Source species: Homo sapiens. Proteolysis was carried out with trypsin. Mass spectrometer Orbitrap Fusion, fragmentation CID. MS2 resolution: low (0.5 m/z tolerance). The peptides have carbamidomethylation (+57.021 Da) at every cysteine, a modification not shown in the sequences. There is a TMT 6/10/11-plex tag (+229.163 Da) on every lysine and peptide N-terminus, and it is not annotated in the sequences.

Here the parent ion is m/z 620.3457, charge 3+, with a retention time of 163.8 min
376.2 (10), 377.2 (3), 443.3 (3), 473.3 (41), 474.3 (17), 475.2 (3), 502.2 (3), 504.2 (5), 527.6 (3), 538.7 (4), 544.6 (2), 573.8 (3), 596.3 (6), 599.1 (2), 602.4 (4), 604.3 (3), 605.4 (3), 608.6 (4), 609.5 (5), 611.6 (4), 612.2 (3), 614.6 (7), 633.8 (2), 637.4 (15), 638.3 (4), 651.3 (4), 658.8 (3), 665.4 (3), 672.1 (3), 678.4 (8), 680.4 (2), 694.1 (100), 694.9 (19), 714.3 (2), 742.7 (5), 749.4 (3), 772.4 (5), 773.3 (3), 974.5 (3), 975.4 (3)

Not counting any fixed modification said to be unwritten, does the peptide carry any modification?
Modified: yes (oxidation on M8).

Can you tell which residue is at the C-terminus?
Lysine, K.

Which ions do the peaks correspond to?
376.2 = y1; 504.2 = y2; 651.3 = y3; 443.3 = y5^2; 694.1 = y9^2; 714.3 = b4; 974.5 = b6; 377.2 = y1+i

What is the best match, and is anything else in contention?
1. ELQNFLSM[+15.9949]FQK | 85%